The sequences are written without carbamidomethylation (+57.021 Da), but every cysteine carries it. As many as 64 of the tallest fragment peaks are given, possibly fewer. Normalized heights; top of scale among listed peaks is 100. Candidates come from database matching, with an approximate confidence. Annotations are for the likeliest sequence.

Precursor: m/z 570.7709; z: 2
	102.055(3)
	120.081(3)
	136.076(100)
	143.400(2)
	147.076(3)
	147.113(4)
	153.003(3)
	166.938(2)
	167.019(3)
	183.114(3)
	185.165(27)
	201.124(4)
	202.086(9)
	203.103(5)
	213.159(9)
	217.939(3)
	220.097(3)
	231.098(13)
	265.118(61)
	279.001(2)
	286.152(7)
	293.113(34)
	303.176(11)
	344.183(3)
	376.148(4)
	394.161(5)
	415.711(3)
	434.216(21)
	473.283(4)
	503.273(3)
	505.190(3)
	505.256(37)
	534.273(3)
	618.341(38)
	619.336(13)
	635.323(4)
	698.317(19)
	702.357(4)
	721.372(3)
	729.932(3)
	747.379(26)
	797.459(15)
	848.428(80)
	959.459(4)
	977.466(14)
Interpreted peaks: 147.076 = y1+ +Q | 303.176 = y2+ +R | 434.216 = y3+ +M | 505.256 = y4+ +A | 618.341 = y5+ +L | 747.379 = y6+ +E | 848.428 = y7+ +T | 977.466 = y8+ +E | 293.113 = b2+ +YE | 394.161 = b3+ +T | 286.152 = y2-NH3+ | 415.711 = y7-H2O++ | 959.459 = y8-H2O+ | 376.148 = b3-H2O+ | 505.190 = b4-H2O+ | 265.118 = a2+ | 203.103 = internal-ET-CO | 231.098 = internal-ET | 344.183 = internal-TEL | 102.055 = Imm-E | 136.076 = Imm-Y
Interpretation: YETELAMRQ
Probability: 99%
Elemental formula: C48H77N13O17S
Precursor mass error: -0.8 ppm
Bond coverage: 8 of 8
Protein: Keratin, type I cytoskeletal 18 (KRT18, P05783)
Order not shown by the fragments: none

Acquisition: The material is from Homo sapiens. Experimental condition: method: Q Exactive, LC-MS/MS. Fragmentation was done with HCD.